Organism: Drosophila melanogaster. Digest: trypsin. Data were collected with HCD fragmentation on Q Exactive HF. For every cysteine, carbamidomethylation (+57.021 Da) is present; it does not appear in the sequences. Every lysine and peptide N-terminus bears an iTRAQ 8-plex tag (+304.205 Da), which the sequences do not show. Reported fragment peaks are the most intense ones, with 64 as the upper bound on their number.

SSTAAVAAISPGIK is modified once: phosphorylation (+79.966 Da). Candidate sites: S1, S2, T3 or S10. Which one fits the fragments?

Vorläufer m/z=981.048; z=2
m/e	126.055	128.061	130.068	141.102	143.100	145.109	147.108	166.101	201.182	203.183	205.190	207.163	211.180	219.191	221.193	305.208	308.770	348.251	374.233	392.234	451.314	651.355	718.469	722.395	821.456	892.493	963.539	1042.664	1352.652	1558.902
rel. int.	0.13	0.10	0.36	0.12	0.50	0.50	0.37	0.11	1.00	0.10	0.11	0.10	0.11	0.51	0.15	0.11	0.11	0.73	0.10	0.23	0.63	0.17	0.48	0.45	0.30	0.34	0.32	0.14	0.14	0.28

On the basis of b5 at 722.395, b7 at 892.493 and b8 at 963.539, the site that fits is S10, not T3. Ion evidence (b5 at 722.395, b7 at 892.493 and b8 at 963.539) fits S10, not S2. Looking at b5 at 722.395, b7 at 892.493 and b8 at 963.539, the match is with S10, not with S1. The modified residue is S10: SSTAAVAAIS[Phospho]PGIK.

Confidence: 0.99
Assignments: y1 = 451.314, y4 = 718.469, b1 = 392.234, b4 = 651.355, b5 = 722.395, b6 = 821.456, b7 = 892.493, b8 = 963.539, cleaved tag = 305.208